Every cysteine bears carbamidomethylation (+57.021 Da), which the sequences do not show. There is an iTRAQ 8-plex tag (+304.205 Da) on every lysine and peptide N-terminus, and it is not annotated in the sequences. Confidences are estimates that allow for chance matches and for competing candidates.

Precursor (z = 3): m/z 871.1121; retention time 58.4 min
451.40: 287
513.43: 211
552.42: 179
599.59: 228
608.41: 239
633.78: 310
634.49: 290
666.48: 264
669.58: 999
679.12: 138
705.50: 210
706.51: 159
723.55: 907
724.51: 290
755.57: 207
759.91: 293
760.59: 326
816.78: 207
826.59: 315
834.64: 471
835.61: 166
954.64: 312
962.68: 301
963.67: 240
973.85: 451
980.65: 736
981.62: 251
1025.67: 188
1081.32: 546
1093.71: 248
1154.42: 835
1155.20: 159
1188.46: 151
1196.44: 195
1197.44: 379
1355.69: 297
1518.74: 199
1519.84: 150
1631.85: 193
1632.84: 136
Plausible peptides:
1) M(ox)GVFAQADGSAYIEQGNTK, probability 0.99
Mods: oxidation on M1
Elemental formula: C99[13C]14H179N29[15N]2O37S
Theoretical neutral mass: 2610.3209 Da
Error: -2.5 ppm
Protein: Exosome complex component RRP41 (Exosc4, D4A4Y0)
Neutral mass: 2610.314 Da
Residues whose order the peaks leave open: M1-V3, D8-G9, S10-A11, E14-Q15
Annotation:
y1 451.40
y2 552.42
y3 666.48
y4 723.55
y6 980.65
y7 1093.71
b3 608.41
b4 755.57
b5 826.59
b6 954.64
b7 1025.67
b7 2+ 513.43
b9 2+ 599.59
b11 1355.69
b12 1518.74
b12 2+ 759.91
b13 1631.85
b13 2+ 816.78
b16 2+ 973.85
b18 2+ 1081.32
y4-H2O 705.50
b10-H2O 2+ 633.78
b11-H2O 2+ 669.58
y4 iso1 724.51
y6 iso1 981.62
b12 iso1 1519.84
b13 iso1 1632.84

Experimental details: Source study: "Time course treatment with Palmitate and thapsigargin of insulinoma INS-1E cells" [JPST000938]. Sampled organism(s): Rattus rattus. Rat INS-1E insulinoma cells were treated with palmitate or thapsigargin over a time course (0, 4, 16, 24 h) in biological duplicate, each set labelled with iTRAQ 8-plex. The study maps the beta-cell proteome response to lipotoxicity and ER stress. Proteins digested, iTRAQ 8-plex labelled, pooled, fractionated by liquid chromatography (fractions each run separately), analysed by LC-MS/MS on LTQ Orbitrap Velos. The sample: material: INS-1E insulinoma cells; strain: INS-1E. Enzyme used for proteolysis: trypsin. Mass spectrometer LTQ Orbitrap Velos, fragmentation CID. Fragment m/z values are accurate only to about 0.5.